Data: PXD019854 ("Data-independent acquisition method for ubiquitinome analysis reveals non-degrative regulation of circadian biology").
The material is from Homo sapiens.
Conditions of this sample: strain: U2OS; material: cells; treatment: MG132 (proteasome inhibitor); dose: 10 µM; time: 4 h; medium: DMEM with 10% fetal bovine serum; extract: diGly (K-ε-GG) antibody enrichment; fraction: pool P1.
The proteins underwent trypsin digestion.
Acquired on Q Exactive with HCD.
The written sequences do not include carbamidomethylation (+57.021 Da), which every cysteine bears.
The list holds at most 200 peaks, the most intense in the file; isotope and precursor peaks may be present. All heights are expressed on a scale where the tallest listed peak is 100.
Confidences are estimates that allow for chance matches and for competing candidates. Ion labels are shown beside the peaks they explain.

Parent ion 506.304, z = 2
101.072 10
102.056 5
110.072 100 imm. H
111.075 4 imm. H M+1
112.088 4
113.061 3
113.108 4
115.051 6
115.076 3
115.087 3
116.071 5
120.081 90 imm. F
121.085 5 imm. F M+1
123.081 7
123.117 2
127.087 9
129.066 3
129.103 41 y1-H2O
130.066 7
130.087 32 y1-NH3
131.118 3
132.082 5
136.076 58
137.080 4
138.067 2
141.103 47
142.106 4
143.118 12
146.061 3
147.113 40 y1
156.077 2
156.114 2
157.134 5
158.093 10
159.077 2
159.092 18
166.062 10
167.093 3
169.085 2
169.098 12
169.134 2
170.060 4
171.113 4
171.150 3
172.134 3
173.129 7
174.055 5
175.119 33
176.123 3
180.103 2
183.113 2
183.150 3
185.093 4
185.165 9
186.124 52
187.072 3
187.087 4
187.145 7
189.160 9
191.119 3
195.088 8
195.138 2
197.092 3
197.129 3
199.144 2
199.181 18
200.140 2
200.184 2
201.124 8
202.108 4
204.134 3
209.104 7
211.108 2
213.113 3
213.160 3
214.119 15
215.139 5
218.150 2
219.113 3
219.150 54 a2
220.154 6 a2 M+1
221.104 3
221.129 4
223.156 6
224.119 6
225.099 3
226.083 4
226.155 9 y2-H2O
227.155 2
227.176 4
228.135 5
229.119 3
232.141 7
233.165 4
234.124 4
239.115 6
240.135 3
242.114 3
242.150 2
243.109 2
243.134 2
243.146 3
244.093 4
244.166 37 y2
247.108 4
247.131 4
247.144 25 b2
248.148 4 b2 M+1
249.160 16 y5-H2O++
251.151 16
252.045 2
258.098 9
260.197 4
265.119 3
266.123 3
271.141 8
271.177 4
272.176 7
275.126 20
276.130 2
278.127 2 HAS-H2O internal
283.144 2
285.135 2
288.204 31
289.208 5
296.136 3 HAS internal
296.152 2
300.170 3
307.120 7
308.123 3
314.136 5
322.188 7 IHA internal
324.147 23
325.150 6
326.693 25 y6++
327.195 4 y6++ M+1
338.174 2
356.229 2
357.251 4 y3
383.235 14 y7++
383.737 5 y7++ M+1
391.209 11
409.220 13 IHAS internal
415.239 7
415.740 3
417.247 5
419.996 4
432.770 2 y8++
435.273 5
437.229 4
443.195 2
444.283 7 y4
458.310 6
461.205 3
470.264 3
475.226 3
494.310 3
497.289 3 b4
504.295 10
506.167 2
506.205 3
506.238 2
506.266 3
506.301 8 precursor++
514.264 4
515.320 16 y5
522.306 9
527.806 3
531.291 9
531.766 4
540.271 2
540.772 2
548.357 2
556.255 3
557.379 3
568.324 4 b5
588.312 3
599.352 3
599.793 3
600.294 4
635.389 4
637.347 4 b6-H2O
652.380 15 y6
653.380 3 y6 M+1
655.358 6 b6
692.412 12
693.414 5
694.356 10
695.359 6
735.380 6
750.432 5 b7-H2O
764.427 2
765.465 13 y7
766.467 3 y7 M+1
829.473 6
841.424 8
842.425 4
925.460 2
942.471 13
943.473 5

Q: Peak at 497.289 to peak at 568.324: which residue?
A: Gap of 71.035 observed, consistent with residue mass 71.037 for alanine (A).

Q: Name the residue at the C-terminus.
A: Lysine [K].

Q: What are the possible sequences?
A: {"FVIHASLPK": 0.99}

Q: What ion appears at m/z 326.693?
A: m/z 326.693 = y6++; the last 6 residues (HASLPK), charge 2+.

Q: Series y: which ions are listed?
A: y1, y2, y3, y4, y5, y6, y7 and y8.

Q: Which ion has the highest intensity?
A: m/z 110.072 corresponds to imm. H, i.e. the immonium ion of histidine.